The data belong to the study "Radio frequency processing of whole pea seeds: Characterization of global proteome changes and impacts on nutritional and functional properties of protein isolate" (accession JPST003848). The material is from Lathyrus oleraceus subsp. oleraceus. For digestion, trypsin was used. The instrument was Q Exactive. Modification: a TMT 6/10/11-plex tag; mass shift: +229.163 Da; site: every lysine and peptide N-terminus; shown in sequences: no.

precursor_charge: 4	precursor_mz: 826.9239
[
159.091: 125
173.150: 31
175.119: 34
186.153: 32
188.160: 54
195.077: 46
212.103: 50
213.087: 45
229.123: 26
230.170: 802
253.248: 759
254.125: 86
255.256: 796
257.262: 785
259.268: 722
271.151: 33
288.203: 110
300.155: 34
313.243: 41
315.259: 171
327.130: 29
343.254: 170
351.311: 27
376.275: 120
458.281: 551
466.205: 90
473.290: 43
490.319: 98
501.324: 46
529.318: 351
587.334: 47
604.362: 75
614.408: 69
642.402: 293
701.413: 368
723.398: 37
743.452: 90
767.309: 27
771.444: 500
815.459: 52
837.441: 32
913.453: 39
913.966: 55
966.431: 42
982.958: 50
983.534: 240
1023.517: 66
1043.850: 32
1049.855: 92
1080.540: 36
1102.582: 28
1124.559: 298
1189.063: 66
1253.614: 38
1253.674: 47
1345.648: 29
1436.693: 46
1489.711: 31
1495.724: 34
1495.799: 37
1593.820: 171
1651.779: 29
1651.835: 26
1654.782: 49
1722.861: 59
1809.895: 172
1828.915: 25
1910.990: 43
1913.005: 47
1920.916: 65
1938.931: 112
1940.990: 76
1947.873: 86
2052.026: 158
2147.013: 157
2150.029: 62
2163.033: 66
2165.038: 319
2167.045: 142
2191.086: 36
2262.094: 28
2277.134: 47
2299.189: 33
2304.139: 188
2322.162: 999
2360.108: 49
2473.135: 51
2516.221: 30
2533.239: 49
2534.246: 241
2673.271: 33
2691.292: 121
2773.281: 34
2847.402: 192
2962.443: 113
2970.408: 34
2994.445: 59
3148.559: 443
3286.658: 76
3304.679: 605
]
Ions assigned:
m/z 376.275: y(1)
m/z 490.319: y(2)
m/z 604.362: y(3)
m/z 701.413: y(4)
m/z 815.459: y(5)
m/z 1102.582: y(7)
m/z 1253.614: y(8)
m/z 1593.820: y(12)
m/z 1722.861: y(13)
m/z 1809.895: y(14)
m/z 1938.931: y(15)
m/z 2052.026: y(16)
m/z 2322.162: y(18)
m/z 2534.246: y(20)
m/z 2847.402: y(23)
m/z 2962.443: y(24)
m/z 343.254: b(1)
m/z 458.281: b(2)
m/z 529.318: b(3)
m/z 642.402: b(4)
m/z 771.444: b(5)
m/z 1253.674: b(9)
m/z 1495.799: b(11)
m/z 913.453: b(15)^2
m/z 2304.139: b(19)
m/z 473.290: y(2)-17
m/z 587.334: y(3)-17
m/z 1920.916: y(15)-18
m/z 2191.086: y(17)-17
m/z 2516.221: y(20)-18
m/z 1080.540: b(8)-17
m/z 315.259: a(1)
m/z 501.324: a(3)
m/z 614.408: a(4)
m/z 743.452: a(5)
m/z 3304.679: parent
m/z 212.103: int. NP
m/z 213.087: int. PD
m/z 271.151: int. NR
m/z 300.155: int. DAL
m/z 327.130: int. PDN
m/z 159.091: immonium W
m/z 230.170: tag ion
Candidate: LDALEPDNRIESEGGLIETWNPNNK plus a sodium ion in place of a proton (+21.982 Da), site not determined
Reliability: 0.90
Observed mass: 3303.666 Da